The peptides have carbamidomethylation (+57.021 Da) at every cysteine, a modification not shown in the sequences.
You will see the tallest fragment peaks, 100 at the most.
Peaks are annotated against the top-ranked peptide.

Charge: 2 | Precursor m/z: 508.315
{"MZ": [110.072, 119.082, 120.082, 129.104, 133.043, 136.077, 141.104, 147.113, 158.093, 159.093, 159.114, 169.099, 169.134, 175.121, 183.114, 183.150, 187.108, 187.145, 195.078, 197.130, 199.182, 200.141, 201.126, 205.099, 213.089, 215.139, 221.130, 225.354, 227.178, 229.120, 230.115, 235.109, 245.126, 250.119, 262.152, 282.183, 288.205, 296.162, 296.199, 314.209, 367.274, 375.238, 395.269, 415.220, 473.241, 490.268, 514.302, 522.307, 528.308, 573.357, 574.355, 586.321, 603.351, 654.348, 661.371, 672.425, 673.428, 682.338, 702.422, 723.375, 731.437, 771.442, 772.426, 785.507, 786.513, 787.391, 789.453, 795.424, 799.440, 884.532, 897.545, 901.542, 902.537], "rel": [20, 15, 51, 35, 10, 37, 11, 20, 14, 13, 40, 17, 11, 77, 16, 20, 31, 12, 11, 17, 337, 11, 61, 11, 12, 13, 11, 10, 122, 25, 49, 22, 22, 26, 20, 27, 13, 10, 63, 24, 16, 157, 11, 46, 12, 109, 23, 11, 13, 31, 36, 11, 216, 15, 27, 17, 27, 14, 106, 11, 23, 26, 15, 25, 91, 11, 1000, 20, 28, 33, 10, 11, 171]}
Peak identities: 175.121 y1 | 262.152 y2 | 375.238 y3 | 490.268 y4 | 603.351 y5 | 702.422 y6 | 789.453 y7 | 902.537 y8 | 227.178 b2 | 314.209 b3 | 158.093 y1-NH3 | 245.126 y2-NH3 | 473.241 y4-NH3 | 586.321 y5-NH3 | 771.442 y7-H2O | 772.426 y7-NH3 | 884.532 y8-H2O | 296.199 b3-H2O | 395.269 b4-H2O | 199.182 a2 | 159.114 int(SV-CO) | 169.099 int(SV-H2O) | 183.114 int(LS-H2O) | 187.108 int(SV) | 201.126 int(LS) | 229.120 int(LD) | 415.220 int(SVLD)
Peptide candidates:
  ILSVLDISR, 0.99
Molecular formula: C45H82N12O14
Monoisotopic mass: 1014.6073 Da
Bonds covered: 8 of 8

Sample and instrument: Protein digestion was performed with trypsin. Fragmentation by HCD; spectra measured on Orbitrap Fusion Lumos.